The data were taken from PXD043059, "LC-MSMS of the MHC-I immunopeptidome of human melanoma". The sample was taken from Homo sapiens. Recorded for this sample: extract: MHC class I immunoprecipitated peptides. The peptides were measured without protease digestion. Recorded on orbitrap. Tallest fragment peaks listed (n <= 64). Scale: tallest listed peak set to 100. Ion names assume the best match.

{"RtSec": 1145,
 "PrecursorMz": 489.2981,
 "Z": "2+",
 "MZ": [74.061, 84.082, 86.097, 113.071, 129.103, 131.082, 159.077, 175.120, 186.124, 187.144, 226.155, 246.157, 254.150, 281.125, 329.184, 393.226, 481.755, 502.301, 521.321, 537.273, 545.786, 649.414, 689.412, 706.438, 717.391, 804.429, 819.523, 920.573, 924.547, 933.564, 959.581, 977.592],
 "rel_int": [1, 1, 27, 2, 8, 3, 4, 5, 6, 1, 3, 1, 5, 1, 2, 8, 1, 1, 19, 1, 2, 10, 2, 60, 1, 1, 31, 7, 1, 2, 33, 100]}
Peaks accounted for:
y1+ +R 175.120
y2+ +A 246.157
y3+ +F 393.226
y4+ +K 521.321
y5+ +K 649.414
y6+ +G 706.438
y7+ +I 819.523
y8+ +T 920.573
b2+ +GT 159.077
b4+ +IG 329.184
y6-NH3+ 689.412
b3-H2O+ 254.150
a2+ 131.082
precursor+ 977.592
internal GK 186.124
immonium T 74.061
immonium K-NH3 84.082
immonium L/I 86.097
Matches:
1. GTIGKKFAR | 99%
Modifications: none; Monoisotopic mass: 976.5818 Da; Intensity explained: 83%; Bonds covered: 8 of 8; Taxon: Homo sapiens; Measured neutral mass: 976.582 Da